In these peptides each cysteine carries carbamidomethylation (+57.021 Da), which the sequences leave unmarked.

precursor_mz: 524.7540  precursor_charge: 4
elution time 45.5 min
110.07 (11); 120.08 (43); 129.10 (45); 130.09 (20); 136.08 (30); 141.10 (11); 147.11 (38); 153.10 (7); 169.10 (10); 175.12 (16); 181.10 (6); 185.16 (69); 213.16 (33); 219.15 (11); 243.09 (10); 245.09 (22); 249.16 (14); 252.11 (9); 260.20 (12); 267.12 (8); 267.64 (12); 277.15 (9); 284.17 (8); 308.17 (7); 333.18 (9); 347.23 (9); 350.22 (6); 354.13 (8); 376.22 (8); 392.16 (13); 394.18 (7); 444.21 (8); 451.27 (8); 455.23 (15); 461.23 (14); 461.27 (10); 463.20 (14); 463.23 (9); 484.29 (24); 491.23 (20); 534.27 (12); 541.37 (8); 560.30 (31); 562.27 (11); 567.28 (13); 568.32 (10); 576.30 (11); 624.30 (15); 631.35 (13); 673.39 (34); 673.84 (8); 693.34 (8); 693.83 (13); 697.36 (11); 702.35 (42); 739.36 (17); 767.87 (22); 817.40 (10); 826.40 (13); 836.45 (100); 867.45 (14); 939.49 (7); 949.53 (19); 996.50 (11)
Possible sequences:
  APM[Oxidation]FVMGVNHEKYDNSLK (confidence 0.99)
PTMs: oxidation on M3
Chemical formula: C92H142N24O28S2
Error: +0.1 ppm
Bond coverage: 15 of 17
Organism: Homo sapiens
Residues whose order the peaks leave open: A1-P2, M3-F4
Annotated peaks:
110.07 (11) [immonium H]; 120.08 (43) [immonium F]; 129.10 (45) [y1-H2O]; 130.09 (20) [y1-NH3]; 136.08 (30) [immonium Y]; 141.10 (11) [a2]; 147.11 (38) [y1]; 153.10 (7) [n/a]; 169.10 (10) [b2]; 175.12 (16) [n/a]; 181.10 (6) [n/a]; 185.16 (69) [n/a]; 213.16 (33) [n/a]; 219.15 (11) [n/a]; 243.09 (10) [n/a]; 245.09 (22) [n/a]; 249.16 (14) [n/a]; 252.11 (9) [n/a]; 260.20 (12) [y2]; 267.12 (8) [n/a]; 267.64 (12) [n/a]; 277.15 (9) [n/a]; 284.17 (8) [n/a]; 308.17 (7) [n/a]; 333.18 (9) [n/a]; 347.23 (9) [y3]; 350.22 (6) [n/a]; 354.13 (8) [n/a]; 376.22 (8) [n/a]; 392.16 (13) [internal PM[Oxidation]F]; 394.18 (7) [internal M[Oxidation]FV]; 444.21 (8) [n/a]; 451.27 (8) [n/a]; 455.23 (15) [n/a]; 461.23 (14) [n/a]; 461.27 (10) [y4]; 463.20 (14) [b4]; 463.23 (9) [n/a]; 484.29 (24) [n/a]; 491.23 (20) [internal PM[Oxidation]FV]; 534.27 (12) [a5]; 541.37 (8) [n/a]; 560.30 (31) [n/a]; 562.27 (11) [b5]; 567.28 (13) [y9++]; 568.32 (10) [n/a]; 576.30 (11) [y5]; 624.30 (15) [y10++]; 631.35 (13) [n/a]; 673.39 (34) [n/a]; 673.84 (8) [y11++]; 693.34 (8) [y12-H2O++]; 693.83 (13) [y12-NH3++]; 697.36 (11) [n/a]; 702.35 (42) [y12++]; 739.36 (17) [y6]; 767.87 (22) [y13++]; 817.40 (10) [y14++]; 826.40 (13) [n/a]; 836.45 (100) [n/a]; 867.45 (14) [y7]; 939.49 (7) [n/a]; 949.53 (19) [n/a]; 996.50 (11) [y8]

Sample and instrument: The analysed material came from Homo sapiens. Sample conditions: clinical group: histologically normal; time: adult; material: frontal cortex; extract: basic reversed-phase peptide fractionation; method: basic reversed-phase fractionation, LTQ Orbitrap Elite; fraction: 07. The fragmentation method was HCD.